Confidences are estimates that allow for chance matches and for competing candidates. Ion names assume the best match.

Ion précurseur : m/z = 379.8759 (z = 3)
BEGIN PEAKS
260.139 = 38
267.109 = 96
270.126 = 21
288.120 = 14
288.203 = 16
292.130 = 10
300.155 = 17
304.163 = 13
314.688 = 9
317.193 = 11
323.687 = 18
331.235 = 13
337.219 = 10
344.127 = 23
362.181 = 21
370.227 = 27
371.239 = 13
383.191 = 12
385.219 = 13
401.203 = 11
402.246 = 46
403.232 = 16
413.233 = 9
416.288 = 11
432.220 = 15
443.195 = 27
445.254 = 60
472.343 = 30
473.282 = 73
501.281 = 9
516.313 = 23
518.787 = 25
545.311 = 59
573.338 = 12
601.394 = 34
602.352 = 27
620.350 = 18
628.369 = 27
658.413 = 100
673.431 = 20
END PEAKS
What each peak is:
y3	331.235
y6 2+	337.219
y8 2+	445.254
y9 2+	518.787
y6	673.431
ID: TFSEKDVLAK
Confidence: probable
Mods: none | Theoretical neutral mass: 1136.6077 Da | Error: -1.6 ppm | Taxon: Myxococcus xanthus | Precursor neutral mass: 1136.606 Da

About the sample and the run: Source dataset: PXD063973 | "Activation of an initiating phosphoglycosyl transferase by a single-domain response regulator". The biological source of the sample is Myxococcus xanthus DK 1622. Conditions of this sample: strain: DK1622 background; material: cells. The peptides come from proteins digested with trypsin. Data were collected with HCD fragmentation on Orbitrap Exploris 480.